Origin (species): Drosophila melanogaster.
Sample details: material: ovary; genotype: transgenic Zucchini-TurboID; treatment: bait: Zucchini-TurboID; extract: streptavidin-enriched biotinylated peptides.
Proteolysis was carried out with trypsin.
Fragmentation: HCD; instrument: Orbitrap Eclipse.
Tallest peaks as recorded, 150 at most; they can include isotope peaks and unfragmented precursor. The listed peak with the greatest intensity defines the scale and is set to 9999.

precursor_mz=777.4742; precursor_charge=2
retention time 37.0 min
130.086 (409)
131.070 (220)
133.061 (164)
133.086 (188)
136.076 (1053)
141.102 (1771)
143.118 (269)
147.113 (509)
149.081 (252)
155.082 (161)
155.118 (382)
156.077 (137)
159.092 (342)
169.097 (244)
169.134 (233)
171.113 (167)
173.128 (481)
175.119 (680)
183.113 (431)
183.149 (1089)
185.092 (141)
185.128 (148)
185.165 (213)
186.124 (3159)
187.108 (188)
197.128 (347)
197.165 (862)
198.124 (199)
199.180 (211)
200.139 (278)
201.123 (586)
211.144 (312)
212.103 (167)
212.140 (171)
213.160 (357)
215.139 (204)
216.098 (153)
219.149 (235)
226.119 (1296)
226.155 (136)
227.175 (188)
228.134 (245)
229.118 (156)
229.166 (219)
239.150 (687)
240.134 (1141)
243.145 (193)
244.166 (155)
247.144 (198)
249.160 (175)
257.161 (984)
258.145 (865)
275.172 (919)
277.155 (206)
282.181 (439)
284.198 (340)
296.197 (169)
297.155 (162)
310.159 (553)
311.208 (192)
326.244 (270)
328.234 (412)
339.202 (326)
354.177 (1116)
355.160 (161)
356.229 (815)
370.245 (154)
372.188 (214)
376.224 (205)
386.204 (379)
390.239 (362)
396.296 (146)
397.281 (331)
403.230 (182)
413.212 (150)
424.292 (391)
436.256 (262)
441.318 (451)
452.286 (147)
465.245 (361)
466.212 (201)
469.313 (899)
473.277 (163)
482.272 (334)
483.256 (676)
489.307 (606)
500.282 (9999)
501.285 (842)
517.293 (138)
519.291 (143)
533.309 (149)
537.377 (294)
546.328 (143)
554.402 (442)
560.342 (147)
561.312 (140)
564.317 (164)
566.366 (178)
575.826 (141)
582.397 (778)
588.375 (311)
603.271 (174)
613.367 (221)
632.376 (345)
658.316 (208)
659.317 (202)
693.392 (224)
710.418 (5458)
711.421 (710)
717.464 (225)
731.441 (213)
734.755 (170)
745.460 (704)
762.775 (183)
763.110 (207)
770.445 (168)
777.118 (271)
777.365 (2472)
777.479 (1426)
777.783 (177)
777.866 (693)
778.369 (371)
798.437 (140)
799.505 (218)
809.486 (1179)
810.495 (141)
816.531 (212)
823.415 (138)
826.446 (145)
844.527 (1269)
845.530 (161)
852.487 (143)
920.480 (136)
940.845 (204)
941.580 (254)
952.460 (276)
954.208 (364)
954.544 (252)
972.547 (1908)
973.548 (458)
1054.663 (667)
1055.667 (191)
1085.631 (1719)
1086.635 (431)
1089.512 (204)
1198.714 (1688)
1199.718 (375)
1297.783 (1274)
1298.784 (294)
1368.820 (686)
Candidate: (cam)-KAVIIYVPIPQQK, more likely than not, 75%; or K(cam)AVIIYVPIPQQK, less likely, 15%
Observed mass: 1552.934 Da
Peak assignments, taking the likeliest candidate:
y1-NH3: 130.086
immonium Y: 136.076
int(AV-CO): 143.118
y1: 147.113
int(VP-CO): 169.134
int(AV): 171.113
int(PI-CO): 183.149
int(VI-CO): 185.165
b1: 186.124
int(VP): 197.128
int(PQ-CO): 198.124
int(II-CO): 199.180
int(PI): 211.144
int(VI): 213.160
int(PQ): 226.119
int(II): 227.175
a2: 229.166
b2-H2O: 239.150
b2-NH3: 240.134
int(IY-CO): 249.160
b2: 257.161
y2-NH3: 258.145
y2: 275.172
int(IY): 277.155
int(AVI): 284.198
int(VII): 326.244
a3: 328.234
b3-NH3: 339.202
int(PQQ): 354.177
b3: 356.229
int(IYV): 376.224
y3-NH3: 386.204
int(IIY): 390.239
int(AVII): 397.281
y3: 403.230
int(PIPQ): 436.256
a4: 441.318
b4-NH3: 452.286
b4: 469.313
int(IYVP): 473.277
y4-H2O: 482.272
y4-NH3: 483.256
int(VIIY): 489.307
y4: 500.282
y4 13C: 501.285
a5: 554.402
int(PIPQQ): 564.317
b5: 582.397
y5: 613.367
y6-NH3: 693.392
y6: 710.418
y6 13C: 711.421
a6: 717.464
b6: 745.460
precursor^2: 777.479
y7: 809.486
y7 13C: 810.495
a7: 816.531
b7: 844.527
b7 13C: 845.530
b8: 941.580
y8: 972.547
y8 13C: 973.548
b9: 1054.663
b9 13C: 1055.667
y9: 1085.631
y9 13C: 1086.635
y10: 1198.714
y10 13C: 1199.718
y11: 1297.783
y11 13C: 1298.784
y12: 1368.820